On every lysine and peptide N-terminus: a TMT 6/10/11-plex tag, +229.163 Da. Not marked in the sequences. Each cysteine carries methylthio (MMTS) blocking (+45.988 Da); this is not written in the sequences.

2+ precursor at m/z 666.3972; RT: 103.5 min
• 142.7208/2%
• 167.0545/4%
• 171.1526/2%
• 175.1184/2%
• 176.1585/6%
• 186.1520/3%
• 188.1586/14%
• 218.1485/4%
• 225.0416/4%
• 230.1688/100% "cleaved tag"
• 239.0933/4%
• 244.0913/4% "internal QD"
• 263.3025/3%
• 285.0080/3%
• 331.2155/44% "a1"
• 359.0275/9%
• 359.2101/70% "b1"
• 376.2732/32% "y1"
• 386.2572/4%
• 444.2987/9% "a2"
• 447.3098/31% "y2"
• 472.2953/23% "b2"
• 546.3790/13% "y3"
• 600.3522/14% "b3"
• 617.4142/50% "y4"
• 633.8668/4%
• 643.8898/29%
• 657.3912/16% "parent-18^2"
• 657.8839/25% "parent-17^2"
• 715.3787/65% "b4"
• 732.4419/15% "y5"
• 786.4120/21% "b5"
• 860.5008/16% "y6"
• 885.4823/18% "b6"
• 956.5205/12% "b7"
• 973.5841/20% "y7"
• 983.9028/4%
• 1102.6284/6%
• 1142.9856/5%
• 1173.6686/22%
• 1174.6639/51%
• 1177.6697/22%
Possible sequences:
* EIQDAVAK | almost certain, 99%
Calculated monoisotopic mass: 1330.7862 Da
Precursor error: -4.8 ppm
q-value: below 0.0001
Order not fixed by the main ion series: none

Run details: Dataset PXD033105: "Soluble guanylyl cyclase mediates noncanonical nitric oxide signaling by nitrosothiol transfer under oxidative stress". Species in the dataset: Mus musculus and Rattus norvegicus. The digest was prepared with trypsin. The experiment used Q Exactive HF as its mass spectrometer.